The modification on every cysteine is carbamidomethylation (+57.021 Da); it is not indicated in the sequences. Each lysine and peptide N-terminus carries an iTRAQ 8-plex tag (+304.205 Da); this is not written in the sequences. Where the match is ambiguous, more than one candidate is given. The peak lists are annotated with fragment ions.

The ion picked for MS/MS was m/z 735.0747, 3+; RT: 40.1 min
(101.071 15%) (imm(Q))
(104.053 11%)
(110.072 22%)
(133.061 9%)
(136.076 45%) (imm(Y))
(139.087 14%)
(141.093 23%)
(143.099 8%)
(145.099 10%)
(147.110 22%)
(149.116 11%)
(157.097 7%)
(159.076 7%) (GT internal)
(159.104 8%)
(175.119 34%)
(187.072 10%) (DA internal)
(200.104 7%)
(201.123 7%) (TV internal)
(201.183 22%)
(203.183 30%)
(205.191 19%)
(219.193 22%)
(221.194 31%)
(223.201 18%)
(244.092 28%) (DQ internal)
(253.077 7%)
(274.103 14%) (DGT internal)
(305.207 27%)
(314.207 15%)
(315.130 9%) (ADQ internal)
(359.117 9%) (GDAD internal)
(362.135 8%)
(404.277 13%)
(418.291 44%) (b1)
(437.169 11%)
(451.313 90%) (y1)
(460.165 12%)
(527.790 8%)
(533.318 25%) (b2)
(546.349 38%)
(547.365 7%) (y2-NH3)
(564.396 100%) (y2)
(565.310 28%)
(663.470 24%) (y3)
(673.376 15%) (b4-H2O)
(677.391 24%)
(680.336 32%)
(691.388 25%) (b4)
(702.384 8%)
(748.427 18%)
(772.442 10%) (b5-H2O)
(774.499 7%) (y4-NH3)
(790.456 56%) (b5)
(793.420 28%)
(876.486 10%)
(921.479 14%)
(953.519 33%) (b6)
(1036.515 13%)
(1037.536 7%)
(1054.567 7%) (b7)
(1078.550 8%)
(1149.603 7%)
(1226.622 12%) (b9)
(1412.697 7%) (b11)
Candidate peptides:
1. LDGTVYTGDADQVIK [0.99]
PTMs: only the fixed ones
Precursor mass error: +1.3 ppm
Bonds covered: 11 of 14
Source protein: Apple domain-containing protein (C7M84_021712, A0A3R7PF83)

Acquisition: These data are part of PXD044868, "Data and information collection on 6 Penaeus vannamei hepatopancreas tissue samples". The specimen is from Penaeus vannamei. Recorded for this sample: material: hepatopancreas; treatment: white spot syndrome virus infection; time: 12 h post infection. Proteolytic enzyme: trypsin. Instrument for these spectra: Q Exactive HF.